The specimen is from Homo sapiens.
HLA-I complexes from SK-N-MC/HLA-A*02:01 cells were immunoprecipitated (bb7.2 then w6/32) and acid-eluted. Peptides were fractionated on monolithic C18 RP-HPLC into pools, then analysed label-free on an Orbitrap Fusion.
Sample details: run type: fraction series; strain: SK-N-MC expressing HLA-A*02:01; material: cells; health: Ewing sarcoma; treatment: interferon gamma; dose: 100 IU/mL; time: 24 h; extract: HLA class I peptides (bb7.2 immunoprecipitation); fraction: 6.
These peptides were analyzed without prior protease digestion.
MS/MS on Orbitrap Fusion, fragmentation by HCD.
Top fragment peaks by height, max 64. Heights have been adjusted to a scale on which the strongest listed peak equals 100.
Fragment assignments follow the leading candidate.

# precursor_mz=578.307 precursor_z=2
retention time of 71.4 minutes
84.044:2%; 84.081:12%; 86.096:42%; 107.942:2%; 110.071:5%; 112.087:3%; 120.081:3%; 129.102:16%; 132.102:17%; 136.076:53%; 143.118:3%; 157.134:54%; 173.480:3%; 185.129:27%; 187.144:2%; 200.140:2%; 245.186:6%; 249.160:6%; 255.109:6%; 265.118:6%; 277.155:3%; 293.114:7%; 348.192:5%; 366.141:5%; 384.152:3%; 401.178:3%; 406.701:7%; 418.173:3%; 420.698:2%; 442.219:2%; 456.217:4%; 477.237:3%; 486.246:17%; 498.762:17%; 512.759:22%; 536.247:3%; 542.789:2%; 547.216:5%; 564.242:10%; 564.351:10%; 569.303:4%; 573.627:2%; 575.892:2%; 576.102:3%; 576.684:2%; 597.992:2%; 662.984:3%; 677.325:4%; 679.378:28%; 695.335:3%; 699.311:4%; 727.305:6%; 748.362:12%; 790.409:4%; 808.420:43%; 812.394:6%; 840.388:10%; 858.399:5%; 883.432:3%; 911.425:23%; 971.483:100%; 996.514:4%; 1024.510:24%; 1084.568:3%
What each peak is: 132.102 y1 +L | 245.186 y2 +L | 564.351 y4 +RY | 679.378 y5 +D | 808.420 y6 +E | 971.483 y7 +Y | 486.246 y7^2+ | 1084.568 y8 +L | 542.789 y8^2+ | 185.129 b2 +AL | 348.192 b3 +Y | 477.237 b4 +E | 748.362 b6 +DR | 911.425 b7 +Y | 456.217 b7^2+ | 1024.510 b8 +L | 512.759 b8^2+ | 790.409 y6-H2O | 157.134 a2 | 883.432 a7 | 996.514 a8 | 569.303 precursor-H2O^2+ | 249.160 int. LY-CO | 265.118 int. YE-CO | 277.155 int. LY | 293.114 int. YE | 401.178 int. EDR | 564.242 int. YEDR | 84.044 E-H2O immonium | 86.096 L/I immonium | 112.087 R-NH3 immonium | 136.076 Y immonium
Suggested sequence: ALYEDRYLL (firm, 99%)
Modified residues: none; Molecular formula: C54H82N12O16; Calculated mass: 1154.5972 Da; Bonds covered: 8 of 8; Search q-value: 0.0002; Protein match: Argininosuccinate synthase (ASS1, P00966); Residues: 81-89; Species: Homo sapiens; Stretches of unproven order: none